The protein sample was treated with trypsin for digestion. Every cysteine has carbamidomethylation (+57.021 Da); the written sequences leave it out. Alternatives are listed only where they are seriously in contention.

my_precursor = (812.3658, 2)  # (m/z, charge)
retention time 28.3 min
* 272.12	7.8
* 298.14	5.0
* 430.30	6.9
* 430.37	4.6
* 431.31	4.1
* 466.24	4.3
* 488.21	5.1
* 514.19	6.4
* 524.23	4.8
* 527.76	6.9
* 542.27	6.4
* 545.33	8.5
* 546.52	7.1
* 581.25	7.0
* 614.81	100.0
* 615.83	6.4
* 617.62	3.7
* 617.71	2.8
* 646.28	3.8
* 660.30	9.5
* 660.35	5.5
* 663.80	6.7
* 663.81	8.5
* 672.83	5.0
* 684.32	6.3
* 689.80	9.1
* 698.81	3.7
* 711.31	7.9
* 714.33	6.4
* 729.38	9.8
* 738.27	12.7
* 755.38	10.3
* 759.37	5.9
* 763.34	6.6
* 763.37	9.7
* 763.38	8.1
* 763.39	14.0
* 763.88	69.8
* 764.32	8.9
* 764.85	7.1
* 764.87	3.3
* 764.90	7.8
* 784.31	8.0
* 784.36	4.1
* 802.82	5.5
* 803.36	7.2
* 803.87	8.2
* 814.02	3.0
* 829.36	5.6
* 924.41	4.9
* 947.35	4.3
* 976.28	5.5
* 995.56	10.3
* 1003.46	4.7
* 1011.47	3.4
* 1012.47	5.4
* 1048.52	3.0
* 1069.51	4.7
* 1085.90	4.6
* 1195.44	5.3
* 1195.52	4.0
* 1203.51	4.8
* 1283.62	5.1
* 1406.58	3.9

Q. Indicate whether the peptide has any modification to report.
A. Yes. The peptide carries the following: phosphorylation on S1.

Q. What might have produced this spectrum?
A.
  S(ph)LDPADERDDVLAK | 99%

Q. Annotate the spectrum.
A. 298.14 -> b3-H3PO4; 430.30 -> y4; 466.24 -> b5-H3PO4; 545.33 -> y5; 581.25 -> b6-H3PO4; 614.81 -> y11++; 660.35 -> y6; 663.81 -> y12-NH3++; 763.38 -> precursor-H3PO4++; 803.36 -> precursor-H2O++; 803.87 -> precursor-NH3++; 947.35 -> b8-NH3; 1195.52 -> b11-H3PO4; 1406.58 -> b12

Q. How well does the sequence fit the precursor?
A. The deviation from the calculated m/z of 812.3667 is -1.1 ppm.

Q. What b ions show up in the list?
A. b12.

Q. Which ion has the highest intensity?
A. Peak m/z 614.81 -> y11++: the last 11 residues (PADERDDVLAK), charge 2+.